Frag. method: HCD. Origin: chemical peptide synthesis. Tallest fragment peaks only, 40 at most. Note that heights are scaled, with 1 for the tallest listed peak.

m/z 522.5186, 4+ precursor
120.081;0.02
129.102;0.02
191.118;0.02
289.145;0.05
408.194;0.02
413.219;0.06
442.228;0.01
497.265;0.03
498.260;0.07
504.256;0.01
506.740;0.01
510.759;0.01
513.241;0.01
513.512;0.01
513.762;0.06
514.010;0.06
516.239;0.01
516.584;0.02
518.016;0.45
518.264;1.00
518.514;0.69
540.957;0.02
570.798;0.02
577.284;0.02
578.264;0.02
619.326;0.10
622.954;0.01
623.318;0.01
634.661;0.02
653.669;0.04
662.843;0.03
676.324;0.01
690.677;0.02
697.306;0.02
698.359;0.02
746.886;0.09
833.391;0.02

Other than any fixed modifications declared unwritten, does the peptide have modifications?
None to report.

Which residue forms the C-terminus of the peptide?
Arginine [R].

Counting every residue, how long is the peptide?
19 residues long.

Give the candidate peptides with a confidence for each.
QGSGHKPASPFYSQNRGLR
Reliability: 0.99
Alternative assignments: -

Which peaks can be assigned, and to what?
Imm-F at 120.081, b6-H2O^2 at 289.145, internal PFY at 408.194, y10^3 at 413.219, y11^3 at 442.228, y8^2 at 497.265, y13^3 at 498.260, prec-H2O^4 at 518.016, prec-NH3^4 at 518.264, prec-NH3^4 iso1 at 518.514, y14^3 at 540.957, y9^2 at 570.798, b6-H2O at 577.284, b6-NH3 at 578.264, y10^2 at 619.326, y17^3 at 634.661, y18^3 at 653.669, y11^2 at 662.843, y12^2 at 698.359, y13^2 at 746.886, b9-NH3 at 833.391

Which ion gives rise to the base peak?
m/z 518.264 is identified as prec-NH3^4, representing the whole peptide after loss of ammonia.

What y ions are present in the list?
y8, y9, y10, y11, y12, y13, y14, y17 and y18.

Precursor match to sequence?
The expected m/z is 522.5187, making the error -0.2 ppm.

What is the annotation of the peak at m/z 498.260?
That peak, m/z 498.260, is y13^3: the last 13 residues (PASPFYSQNRGLR), charge 3+.